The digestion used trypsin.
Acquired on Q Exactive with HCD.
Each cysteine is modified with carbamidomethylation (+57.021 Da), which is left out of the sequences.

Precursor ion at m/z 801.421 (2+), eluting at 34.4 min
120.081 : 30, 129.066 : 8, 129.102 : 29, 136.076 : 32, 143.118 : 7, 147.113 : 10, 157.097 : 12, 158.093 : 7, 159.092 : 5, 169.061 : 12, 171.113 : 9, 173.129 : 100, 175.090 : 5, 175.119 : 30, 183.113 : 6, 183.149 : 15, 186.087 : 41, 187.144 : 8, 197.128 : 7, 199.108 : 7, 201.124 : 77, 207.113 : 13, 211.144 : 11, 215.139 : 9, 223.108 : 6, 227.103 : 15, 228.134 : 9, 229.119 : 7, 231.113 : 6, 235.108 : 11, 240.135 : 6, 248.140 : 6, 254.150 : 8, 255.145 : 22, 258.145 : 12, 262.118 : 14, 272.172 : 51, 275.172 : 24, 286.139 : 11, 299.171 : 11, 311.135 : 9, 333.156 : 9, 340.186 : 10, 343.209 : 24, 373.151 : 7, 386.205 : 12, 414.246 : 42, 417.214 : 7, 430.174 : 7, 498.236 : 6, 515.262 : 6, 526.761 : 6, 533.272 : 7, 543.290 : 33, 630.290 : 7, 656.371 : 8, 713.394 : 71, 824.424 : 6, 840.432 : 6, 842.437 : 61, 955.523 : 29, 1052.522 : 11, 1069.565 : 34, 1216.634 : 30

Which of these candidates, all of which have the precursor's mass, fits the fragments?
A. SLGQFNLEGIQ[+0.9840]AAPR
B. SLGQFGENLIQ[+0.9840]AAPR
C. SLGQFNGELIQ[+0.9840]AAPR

A
Totals of matched b and y ions: 15 for A, 12 for B and 13 for C.

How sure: 99%
Fragment annotation:
120.081,imm(F)
143.118,LG-CO internal
158.093,y1-NH3
171.113,LG internal
173.129,a2
175.119,y1
183.113,b2-H2O
186.087,GQ internal
201.124,b2
228.134,NL internal
240.135,b3-H2O
255.145,y2-NH3
258.145,b3
262.118,FN internal
272.172,y2
299.171,LGQ internal
333.156,GQF internal
343.209,y3
386.205,b4
414.246,y4
515.262,b5-H2O
533.272,b5
543.290,y5
630.290,b6-NH3
656.371,y6
713.394,y7
824.424,y8-H2O
842.437,y8
955.523,y9
1069.565,y10
1216.634,y11